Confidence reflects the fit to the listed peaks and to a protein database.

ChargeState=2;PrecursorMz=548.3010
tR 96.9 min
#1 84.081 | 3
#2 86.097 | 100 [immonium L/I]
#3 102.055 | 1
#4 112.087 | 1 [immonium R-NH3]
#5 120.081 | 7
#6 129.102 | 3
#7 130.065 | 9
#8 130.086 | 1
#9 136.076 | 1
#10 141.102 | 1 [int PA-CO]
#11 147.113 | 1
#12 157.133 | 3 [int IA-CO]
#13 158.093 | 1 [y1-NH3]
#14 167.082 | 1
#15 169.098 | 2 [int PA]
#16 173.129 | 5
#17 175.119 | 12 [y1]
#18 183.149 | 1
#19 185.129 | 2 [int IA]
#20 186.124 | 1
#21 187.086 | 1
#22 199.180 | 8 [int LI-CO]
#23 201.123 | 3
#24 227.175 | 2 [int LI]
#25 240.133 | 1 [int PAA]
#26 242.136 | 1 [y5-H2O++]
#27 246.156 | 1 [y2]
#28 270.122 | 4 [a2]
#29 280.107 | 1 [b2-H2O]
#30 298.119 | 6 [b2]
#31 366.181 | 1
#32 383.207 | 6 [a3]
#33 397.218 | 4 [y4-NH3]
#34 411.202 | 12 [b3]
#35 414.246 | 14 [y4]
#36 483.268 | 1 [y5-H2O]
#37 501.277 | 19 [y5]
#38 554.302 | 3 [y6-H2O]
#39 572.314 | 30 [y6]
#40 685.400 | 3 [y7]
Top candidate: [Gln->pyro-Glu]-QWLIASPAAR
Confidence: confident
Calculated monoisotopic mass: 1094.5873 Da
Mass error: +0.2 ppm
Backbone bonds with an ion: 7 of 9
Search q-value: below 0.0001
Source protein: Dihydrolipoyllysine-residue succinyltransferase component of 2-oxoglutarate dehydrogenase complex (sucB, A0A0B6AH74)
Protein's organism: Priestia megaterium
Measured neutral mass: 1094.587 Da
Order taken from the database: Q1-W2, P7-A8

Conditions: organism=Priestia megaterium NBRC 15308 = ATCC 14581. Sample conditions: strain: NBRC 15308 (ATCC 14581). Enzymatic digestion was performed using trypsin. Mass spectrometer: Q Exactive.